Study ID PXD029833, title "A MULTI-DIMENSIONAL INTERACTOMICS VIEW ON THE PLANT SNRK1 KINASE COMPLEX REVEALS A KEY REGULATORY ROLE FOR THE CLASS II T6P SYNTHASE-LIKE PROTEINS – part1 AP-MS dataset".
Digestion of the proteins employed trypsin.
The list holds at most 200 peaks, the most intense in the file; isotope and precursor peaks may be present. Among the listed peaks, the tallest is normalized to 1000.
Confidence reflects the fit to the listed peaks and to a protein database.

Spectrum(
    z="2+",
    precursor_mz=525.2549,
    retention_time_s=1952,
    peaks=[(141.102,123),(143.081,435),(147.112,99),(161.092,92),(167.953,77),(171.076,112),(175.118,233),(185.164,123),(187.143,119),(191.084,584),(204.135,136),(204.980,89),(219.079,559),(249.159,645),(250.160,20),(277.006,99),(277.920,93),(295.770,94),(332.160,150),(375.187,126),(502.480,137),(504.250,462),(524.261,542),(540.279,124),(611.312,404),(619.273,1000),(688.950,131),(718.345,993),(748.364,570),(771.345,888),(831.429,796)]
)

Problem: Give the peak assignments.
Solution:
- y1, 175.118
- y4, 504.250
- y5, 619.273
- y6, 718.345
- y7, 831.429
- b2, 219.079
- b3, 332.160
- a2, 191.084

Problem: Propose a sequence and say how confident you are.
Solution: SMLVDSNQR
Est. probability: 99%

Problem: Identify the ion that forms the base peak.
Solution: Ion: y5. m/z: 619.273. Corresponds to the last 5 residues (DSNQR), charge 1+.

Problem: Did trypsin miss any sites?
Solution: No missed cleavages.

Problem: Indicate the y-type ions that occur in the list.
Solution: y1, y4, y5, y6 and y7.